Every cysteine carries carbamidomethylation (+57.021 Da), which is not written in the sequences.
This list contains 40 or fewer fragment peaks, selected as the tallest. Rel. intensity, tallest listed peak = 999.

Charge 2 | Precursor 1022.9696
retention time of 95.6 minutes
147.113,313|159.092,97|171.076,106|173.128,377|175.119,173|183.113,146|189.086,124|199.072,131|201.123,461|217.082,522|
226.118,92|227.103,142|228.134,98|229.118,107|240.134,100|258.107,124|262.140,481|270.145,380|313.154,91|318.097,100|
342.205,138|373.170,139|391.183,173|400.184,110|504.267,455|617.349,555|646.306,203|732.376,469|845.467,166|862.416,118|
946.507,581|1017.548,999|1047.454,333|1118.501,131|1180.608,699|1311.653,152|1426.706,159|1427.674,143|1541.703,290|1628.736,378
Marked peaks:
147.11: y1 +K
262.14: y2 +D
391.18: y3 +E
504.27: y4 +L
617.35: y5 +L
732.38: y6 +D
845.47: y7 +L
946.51: y8 +T
1017.55: y9 +A
1180.61: y10 +Y
1311.65: y11 +M
1541.70: y13 +DD
1628.74: y14 +S
201.12: b2 +VT
373.17: y3-18
183.11: b2-18
270.15: b3-18
173.13: a2
171.08: int. TS-18
189.09: int. TS
199.07: int. SE-18
217.08: int. SE
229.12: int. LD
342.21: int. LDL
ID: VTSESDDMYATLDLLEDK
Match probability: 99%
Alternatives: n/a
Formula: C86H137N19O36S
Monoisotopic mass: 2043.9194 Da
Precursor mass error: +2.5 ppm
Matched intensity: 79%
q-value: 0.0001
Protein: Uncharacterized protein (PANT1444_LOCUS11019, A0A6T7RXJ0)
Location: 136-153
Taxon: Phaeocystis antarctica
Measured neutral mass: 2043.925 Da

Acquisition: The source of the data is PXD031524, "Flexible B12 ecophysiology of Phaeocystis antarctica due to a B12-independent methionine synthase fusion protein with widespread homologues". In terms of species, the sample is from Phaeocystis antarctica. The study examines how the Antarctic haptophyte Phaeocystis antarctica responds to a matrix of iron and vitamin B12 conditions, testing whether it requires B12. Cultures were analysed by label-free shotgun proteomics with proteogenomics, which detected a B12-independent methionine synthase fusion protein (MetE-fusion). Digested with trypsin. Measured on Q Exactive.